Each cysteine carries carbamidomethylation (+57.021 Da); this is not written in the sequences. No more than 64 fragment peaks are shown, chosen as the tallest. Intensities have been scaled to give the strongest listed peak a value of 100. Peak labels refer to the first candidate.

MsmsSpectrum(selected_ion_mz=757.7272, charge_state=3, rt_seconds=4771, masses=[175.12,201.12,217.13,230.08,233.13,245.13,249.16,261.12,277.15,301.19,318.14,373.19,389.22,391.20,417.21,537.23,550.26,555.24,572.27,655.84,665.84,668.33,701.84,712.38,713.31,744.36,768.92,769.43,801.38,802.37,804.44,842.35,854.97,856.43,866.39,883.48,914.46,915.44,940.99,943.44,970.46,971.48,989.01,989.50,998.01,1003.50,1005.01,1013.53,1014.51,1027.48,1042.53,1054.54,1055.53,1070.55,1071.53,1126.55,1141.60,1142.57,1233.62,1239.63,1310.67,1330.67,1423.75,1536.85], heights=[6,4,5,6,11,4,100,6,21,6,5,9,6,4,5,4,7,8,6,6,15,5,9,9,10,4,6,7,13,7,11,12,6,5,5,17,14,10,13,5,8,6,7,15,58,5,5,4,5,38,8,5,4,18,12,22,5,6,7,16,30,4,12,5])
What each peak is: 175.12 -> y1, 550.26 -> y6, 713.31 -> y7, 970.46 -> y9, 1027.48 -> y10, 1126.55 -> y11, 1239.63 -> y12, 1310.67 -> y13, 655.84 -> y13^2+, 1423.75 -> y14, 712.38 -> y14^2+, 1536.85 -> y15, 768.92 -> y15^2+, 804.44 -> y16^2+, 854.97 -> y17^2+, 883.48 -> y18^2+, 940.99 -> y19^2+, 998.01 -> y20^2+, 1054.54 -> y21^2+, 277.15 -> b2, 391.20 -> b3, 245.13 -> y2-17, 989.01 -> y20-18^2+, 989.50 -> y20-17^2+, 373.19 -> b3-18, 249.16 -> a2, 230.08 -> internal ND, 769.43 -> y15^2+ iso1
Top candidate: YINDGTALIALVGKEYGSGSSR
Probability correct: 0.99
Could also be: n/a
Modified residues: none | Mass error: +2.4 ppm | Matched intensity: 64% | Bond coverage: 16 of 21 | Protein's organism: Nasonia vitripennis | Precursor neutral mass: 2270.160 Da | Stretches of unproven order: K14-E15, G17-S21

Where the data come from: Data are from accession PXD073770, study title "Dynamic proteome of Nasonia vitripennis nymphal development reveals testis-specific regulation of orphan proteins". In terms of species, the sample is from Nasonia vitripennis. Proteins were cut into peptides with trypsin. Spectra were acquired on Q Exactive HF.